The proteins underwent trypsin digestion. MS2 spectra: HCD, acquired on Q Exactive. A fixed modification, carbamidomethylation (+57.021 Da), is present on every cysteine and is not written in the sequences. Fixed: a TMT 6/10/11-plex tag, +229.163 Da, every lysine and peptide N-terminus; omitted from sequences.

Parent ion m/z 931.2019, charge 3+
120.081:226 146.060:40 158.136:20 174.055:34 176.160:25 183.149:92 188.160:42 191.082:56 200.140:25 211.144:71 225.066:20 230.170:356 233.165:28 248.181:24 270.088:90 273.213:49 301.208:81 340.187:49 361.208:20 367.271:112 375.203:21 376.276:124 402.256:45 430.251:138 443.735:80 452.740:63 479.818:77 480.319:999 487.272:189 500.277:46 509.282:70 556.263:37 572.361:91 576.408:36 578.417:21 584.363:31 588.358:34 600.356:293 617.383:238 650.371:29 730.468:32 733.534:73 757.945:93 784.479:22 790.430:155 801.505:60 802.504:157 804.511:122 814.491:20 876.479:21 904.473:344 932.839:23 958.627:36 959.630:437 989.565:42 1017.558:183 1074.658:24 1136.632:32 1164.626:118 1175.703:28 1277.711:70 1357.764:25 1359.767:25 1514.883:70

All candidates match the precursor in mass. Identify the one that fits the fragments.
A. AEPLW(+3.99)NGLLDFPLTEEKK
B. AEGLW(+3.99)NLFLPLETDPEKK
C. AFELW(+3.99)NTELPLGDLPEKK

The answer is B, AEGLW(+3.99)NLFLPLETDPEKK. Ion types: b and y; matched: 5 for A, 20 for B and 7 for C.

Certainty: probable, 90%
Peak annotations:
y1	376.276
y2	733.534
y2(2+)	367.271
y4	959.630
y4(2+)	480.319
y5	1074.658
y6	1175.703
y6(2+)	588.358
y9	1514.883
y9(2+)	757.945
y10(2+)	814.491
b1	301.208
b2	430.251
b3	487.272
b4	600.356
b5	790.430
b6	904.473
b7	1017.558
b8	1164.626
b9	1277.711
a1	273.213
a2	402.256
a4	572.361
a6	876.479
a7	989.565
a8	1136.632
internal LP-28	183.149
internal LP	211.144
internal PLE	340.187
internal NLF	375.203
internal PLETD	556.263
internal PEK	584.363
immonium F	120.081
cleaved tag	230.170